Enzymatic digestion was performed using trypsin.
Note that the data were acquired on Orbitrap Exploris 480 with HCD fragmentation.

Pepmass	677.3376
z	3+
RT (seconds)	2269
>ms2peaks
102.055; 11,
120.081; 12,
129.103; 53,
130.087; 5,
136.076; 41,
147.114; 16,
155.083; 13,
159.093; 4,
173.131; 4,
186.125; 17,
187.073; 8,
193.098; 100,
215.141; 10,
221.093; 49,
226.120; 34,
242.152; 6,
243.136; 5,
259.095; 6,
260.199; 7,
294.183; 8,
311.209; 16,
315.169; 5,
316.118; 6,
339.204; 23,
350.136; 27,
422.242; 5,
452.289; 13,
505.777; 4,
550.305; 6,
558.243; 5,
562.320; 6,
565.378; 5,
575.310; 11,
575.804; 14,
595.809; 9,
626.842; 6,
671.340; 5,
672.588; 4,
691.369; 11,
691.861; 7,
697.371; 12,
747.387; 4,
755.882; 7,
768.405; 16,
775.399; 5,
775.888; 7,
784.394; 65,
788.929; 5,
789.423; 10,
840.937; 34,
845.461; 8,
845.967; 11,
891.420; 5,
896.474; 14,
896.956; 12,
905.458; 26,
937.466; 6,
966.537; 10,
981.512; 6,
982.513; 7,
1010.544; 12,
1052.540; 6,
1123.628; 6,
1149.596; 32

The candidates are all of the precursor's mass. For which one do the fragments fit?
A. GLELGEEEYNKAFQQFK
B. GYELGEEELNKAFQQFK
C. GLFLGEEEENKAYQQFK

Best fit: B

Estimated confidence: 99%
Ion assignments:
- y1, 147.114
- y2, 294.183
- y3, 422.242
- y4, 550.305
- y5, 697.371
- y6, 768.405
- y8, 1010.544
- y8^2, 505.777
- y9, 1123.628
- y9^2, 562.320
- y10^2, 626.842
- y11^2, 691.369
- y12^2, 755.882
- y13^2, 784.394
- y14^2, 840.937
- y15^2, 905.458
- b2, 221.093
- b3, 350.136
- y1-H2O, 129.103
- y1-NH3, 130.087
- y13-NH3^2, 775.888
- a2, 193.098
- parent-H2O^3, 671.340
- internal GE, 187.073
- internal EL-CO, 215.141
- internal EL, 243.136
- internal EE, 259.095
- internal GEE, 316.118
- Imm-E, 102.055
- Imm-F, 120.081
- Imm-Y, 136.076